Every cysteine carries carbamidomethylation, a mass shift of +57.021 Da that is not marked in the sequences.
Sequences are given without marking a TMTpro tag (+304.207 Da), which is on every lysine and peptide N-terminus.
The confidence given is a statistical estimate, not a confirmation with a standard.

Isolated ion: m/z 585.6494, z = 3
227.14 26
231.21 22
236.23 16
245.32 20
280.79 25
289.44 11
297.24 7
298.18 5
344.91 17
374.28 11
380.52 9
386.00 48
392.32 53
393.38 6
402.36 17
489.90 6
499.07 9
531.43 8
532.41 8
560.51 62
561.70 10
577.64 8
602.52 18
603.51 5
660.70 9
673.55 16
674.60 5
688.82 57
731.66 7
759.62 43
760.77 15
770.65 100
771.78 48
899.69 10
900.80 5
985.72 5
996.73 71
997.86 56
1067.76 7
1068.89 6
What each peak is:
mz,ion
770.65,y8
996.73,y10
560.51,b3
997.86,y10 isotope
392.32,b1
386.00,y8²⁺
771.78,y8 isotope
759.62,b5
280.79,b3²⁺
245.32,b2²⁺
602.52,y6
344.91,b4²⁺
402.36,y4
673.55,y7
760.77,b5 isotope
561.70,b3 isotope
899.69,y9
380.52,b5²⁺
499.07,y10²⁺
532.41,a3
531.43,y5
577.64,b9²⁺
731.66,a5
1067.76,y11
393.38,b1 isotope
489.90,y10-H2O²⁺
985.72,b7
900.80,y9 isotope
674.60,y7 isotope
603.51,y6 isotope
Interpretation: SPAQAPEPAAEGLGR
ID confidence: confident, 99%
Modified residues: only the fixed ones; Formula: C69[13C]7H124N20[15N]2O25; Error: -1.1 ppm; Explained intensity: 81%; Cleavages seen: 11 of 14; From protein: Apical junction component 1 homolog (Ajm1, A2AJA9); Location: 593-607; Observed mass: 1753.926 Da

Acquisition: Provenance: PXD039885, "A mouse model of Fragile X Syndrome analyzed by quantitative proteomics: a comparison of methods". Species of origin: Mus musculus. Experimental condition: material: cerebellum; tmt mix: wild type and Fmr1 knockout. The proteins underwent trypsin digestion. The instrument in this experiment was Orbitrap Eclipse; ions were fragmented by HCD. MS2 resolution: low (0.5 m/z tolerance).